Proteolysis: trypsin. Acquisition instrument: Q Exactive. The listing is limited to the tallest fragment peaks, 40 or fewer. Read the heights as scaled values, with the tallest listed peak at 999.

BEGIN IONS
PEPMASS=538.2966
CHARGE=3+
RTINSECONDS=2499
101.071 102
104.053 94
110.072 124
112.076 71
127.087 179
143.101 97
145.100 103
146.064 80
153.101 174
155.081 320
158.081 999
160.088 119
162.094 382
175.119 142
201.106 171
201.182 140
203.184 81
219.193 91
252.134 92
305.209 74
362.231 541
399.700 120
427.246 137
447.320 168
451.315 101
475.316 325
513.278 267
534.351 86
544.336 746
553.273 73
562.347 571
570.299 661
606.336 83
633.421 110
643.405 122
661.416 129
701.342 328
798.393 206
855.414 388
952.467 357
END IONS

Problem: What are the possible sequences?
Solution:
1. [+304.2054]-GISVPGPMGPSGPR (99%)

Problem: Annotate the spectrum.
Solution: 544.336: b3-H2O, 570.299: y6, 562.347: b3, 362.231: b1, 855.414: y9, 952.467: y10, 701.342: y7, 475.316: b2, 155.081: internal-PG, 513.278: y5, 798.393: y8, 127.087: internal-PG-CO, 447.320: a2, 175.119: y1, 661.416: b4, 643.405: b4-H2O, 399.700: y8^2, 633.421: a4, 104.053: imm. M, 252.134: internal-PGP, 534.351: a3, 553.273: y6-NH3

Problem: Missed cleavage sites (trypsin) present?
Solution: Zero.

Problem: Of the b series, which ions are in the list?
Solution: b1, b2, b3 and b4.

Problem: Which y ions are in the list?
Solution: y1, y5, y6, y7, y8, y9 and y10.

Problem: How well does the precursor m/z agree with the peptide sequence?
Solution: That is an error of -1.9 ppm, since the calculated m/z is 538.2976.